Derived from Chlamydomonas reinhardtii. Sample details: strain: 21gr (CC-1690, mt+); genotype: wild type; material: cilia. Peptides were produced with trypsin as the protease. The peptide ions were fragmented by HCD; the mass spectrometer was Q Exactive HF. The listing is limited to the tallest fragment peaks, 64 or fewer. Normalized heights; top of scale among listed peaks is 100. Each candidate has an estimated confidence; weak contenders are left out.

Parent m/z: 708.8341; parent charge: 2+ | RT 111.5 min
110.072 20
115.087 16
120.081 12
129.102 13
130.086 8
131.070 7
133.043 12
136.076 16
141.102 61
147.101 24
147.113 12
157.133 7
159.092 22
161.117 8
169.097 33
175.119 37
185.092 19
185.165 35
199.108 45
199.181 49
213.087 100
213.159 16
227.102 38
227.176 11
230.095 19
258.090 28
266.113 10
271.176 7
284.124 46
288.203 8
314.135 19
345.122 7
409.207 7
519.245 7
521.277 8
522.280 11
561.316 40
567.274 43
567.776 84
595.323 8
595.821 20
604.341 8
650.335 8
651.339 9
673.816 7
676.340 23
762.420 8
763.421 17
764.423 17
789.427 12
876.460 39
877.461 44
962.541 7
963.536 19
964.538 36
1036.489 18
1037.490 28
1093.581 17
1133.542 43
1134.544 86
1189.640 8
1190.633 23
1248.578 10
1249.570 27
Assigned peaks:
175.119: y1
288.203: y2
561.316: y4
676.340: y5
789.427: y6
876.460: y7
1036.489: y8
1133.542: y9
567.274: y9^2
1248.578: y10
169.097: b2
284.124: b3
271.176: y2-NH3
266.113: b3-H2O
141.102: a2
345.122: PC(cam)S internal
133.043: imm. C(cam)
159.092: imm. W
Possible sequences:
#1 APDPC(cam)SLDSWLR - very strong, 99%
Elemental formula: C61H93N17O20S; Calculated monoisotopic mass: 1415.6503 Da; Precursor mass error: +2.3 ppm; Bond coverage: 9 of 11; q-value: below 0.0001; Protein: Uncharacterized protein (CHLRE_14g630200v5, A0A2K3CYM6); Precursor neutral mass: 1415.654 Da